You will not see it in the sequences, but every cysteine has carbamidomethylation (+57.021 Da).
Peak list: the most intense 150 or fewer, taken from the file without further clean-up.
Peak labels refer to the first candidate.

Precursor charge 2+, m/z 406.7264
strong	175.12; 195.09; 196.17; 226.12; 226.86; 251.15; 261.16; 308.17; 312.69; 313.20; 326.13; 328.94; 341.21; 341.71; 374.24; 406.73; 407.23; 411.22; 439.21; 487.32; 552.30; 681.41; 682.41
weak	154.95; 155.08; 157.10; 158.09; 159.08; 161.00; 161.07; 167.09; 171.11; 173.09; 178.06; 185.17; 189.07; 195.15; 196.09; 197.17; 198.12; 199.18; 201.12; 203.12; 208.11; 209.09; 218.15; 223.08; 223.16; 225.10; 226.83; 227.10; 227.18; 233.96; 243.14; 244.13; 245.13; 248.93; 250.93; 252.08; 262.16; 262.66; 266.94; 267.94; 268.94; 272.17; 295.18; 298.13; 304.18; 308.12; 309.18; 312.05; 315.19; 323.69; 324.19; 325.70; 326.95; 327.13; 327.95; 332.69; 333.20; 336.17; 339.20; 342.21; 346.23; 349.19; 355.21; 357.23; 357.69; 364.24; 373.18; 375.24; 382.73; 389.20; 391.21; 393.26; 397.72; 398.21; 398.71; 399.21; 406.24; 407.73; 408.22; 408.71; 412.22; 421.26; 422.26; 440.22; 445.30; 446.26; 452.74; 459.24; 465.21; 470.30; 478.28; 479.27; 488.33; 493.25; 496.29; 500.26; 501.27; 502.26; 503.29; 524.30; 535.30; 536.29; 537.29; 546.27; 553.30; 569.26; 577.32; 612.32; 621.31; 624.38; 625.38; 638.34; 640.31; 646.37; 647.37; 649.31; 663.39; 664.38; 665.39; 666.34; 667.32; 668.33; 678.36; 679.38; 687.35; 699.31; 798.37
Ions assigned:
y2 +NK	261.16
y3 +L	374.24
y4 +L	487.32
y5 +H	624.38
y5^2+	312.69
y6 +G	681.41
y6^2+	341.21
b2 +MG	189.07
b3 +H	326.13
b4 +L	439.21
b5 +L	552.30
b6 +N	666.34
y2-H2O	243.14
y2-NH3	244.13
y5-NH3^2+	304.18
y6-NH3	664.38
y6-NH3^2+	332.69
b3-H2O	308.12
b6-NH3	649.31
a2	161.07
a3	298.13
a4	411.22
a5	524.30
precursor-H2O^2+	397.72
precursor-NH3^2+	398.21
precursor^2+	406.73
internal-GH-CO	167.09
internal-GH	195.09
internal-LL-CO	199.18
internal-HL-CO	223.16
internal-LL	227.18
internal-HL	251.15
internal-GHL	308.17
internal-HLL	364.24
internal-GHLL	421.26
internal-HLLN	478.28
internal-GH isotope	196.09
y2-NH3 isotope	245.13
y2 isotope	262.16
internal-GHL isotope	309.18
y5^2+ isotope	313.20
b3 isotope	327.13
y6^2+ isotope	341.71
y6^2+ 2nd isotope	342.21
y3 isotope	375.24
precursor-NH3^2+ isotope	398.71
precursor^2+ isotope	407.23
precursor^2+ 2nd isotope	407.73
a4 isotope	412.22
internal-GHLL isotope	422.26
b4 isotope	440.22
y4 isotope	488.33
b5 isotope	553.30
y6-NH3 isotope	665.39
y6 isotope	682.41
Proposed peptides:
1) MGHLLNK (near certain)
Modified residues: none
Backbone bonds with an ion: 6 of 6
Source protein: GTP cyclohydrolase-2 (ribA, P0A7I8)
Residues: 190-196
Organism: Escherichia coli

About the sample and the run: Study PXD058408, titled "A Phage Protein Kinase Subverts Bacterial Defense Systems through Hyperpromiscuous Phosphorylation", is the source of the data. Origin (species): Escherichia coli. Conditions of this sample: material: cells. The peptides result from digestion with trypsin. MS/MS fragmentation: HCD.